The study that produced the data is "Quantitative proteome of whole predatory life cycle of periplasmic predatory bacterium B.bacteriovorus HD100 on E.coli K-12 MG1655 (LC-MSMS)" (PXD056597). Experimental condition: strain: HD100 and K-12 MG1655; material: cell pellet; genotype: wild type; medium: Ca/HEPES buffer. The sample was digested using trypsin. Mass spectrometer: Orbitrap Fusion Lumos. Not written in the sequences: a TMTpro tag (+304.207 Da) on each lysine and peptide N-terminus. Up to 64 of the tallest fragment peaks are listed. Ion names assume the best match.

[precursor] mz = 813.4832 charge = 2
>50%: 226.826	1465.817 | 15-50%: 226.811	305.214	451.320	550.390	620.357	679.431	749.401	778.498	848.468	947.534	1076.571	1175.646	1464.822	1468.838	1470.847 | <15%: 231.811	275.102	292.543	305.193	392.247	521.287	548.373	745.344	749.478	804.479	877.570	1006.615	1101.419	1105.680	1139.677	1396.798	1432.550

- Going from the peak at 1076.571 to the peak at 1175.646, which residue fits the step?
  gap=99.075; residue=valine (V); residue mass=99.068

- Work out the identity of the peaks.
  tag ion (305.214) | b(1) (392.247) | y(1) (451.320) | b(2) (521.287) | y(2) (550.390) | b(3) (620.357) | y(3) (679.431) | b(4) (749.401) | y(4) (778.498) | p-18(2+) (804.479) | b(5) (848.468) | y(5) (877.570) | b(6) (947.534) | y(6) (1006.615) | b(7) (1076.571) | y(7) (1105.680) | b(8) (1175.646)

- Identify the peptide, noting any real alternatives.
  SEVEVVEVK, 0.99

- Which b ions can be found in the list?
  b1, b2, b3, b4, b5, b6, b7 and b8.

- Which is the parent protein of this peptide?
  Lipoprotein (Bd1037, Q6MP30), residues 68 to 76.

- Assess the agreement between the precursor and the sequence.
  Theoretical m/z 813.4839; mass error -0.9 ppm.

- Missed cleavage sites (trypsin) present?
  No missed cleavages.